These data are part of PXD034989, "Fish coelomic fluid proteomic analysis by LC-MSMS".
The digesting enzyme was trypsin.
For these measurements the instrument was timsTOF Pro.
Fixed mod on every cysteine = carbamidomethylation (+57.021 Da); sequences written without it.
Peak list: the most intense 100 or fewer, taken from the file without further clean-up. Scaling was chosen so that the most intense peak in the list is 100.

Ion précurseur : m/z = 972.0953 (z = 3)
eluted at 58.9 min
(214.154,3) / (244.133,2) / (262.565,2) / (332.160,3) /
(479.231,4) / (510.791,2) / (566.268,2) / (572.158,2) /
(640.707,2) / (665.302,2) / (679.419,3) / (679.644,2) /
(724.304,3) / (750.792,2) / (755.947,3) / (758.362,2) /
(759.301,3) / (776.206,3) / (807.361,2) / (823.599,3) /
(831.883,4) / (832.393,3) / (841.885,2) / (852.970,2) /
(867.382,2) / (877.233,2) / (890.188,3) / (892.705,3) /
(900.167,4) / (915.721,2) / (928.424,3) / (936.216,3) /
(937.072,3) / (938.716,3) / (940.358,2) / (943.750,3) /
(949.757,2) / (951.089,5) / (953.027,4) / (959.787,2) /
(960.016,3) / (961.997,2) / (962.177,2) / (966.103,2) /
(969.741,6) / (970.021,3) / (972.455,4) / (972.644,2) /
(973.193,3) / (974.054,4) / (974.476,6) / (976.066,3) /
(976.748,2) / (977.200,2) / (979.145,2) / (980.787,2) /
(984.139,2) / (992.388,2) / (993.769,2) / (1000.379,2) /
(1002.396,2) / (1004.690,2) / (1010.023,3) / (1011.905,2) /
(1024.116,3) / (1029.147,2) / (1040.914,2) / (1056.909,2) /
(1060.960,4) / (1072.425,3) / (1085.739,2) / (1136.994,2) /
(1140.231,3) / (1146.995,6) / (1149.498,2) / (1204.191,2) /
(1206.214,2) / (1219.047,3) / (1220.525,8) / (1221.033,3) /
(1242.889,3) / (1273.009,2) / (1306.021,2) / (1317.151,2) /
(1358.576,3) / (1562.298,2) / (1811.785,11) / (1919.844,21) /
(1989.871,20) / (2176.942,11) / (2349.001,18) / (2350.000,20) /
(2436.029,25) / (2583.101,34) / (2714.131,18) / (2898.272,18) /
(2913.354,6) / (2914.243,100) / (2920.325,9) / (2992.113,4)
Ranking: {"SLMFSGDGEAPCCM[+15.9949]QDNYRPPQPLK": "90%"}
Mods: oxidation on M14 | Chemical formula: C122H188N34O41S4 | Calculated mass: 2913.2554 Da | Precursor mass error: +3.0 ppm | Explained intensity: 48% | Backbone bonds with an ion: 8 of 24 | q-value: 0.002 | Precursor neutral mass: 2913.264 Da
Identified fragments:
  2914.24 precursor
  2583.10 y22
  2436.03 y21
  1919.84 y15
  2350.00 y20 13C
  2714.13 y23
  2349.00 y20
  2176.94 y18
  479.23 b4
  831.88 y13++
  332.16 b3
  679.42 y6
  566.27 b5
  966.10 precursor-H2O+++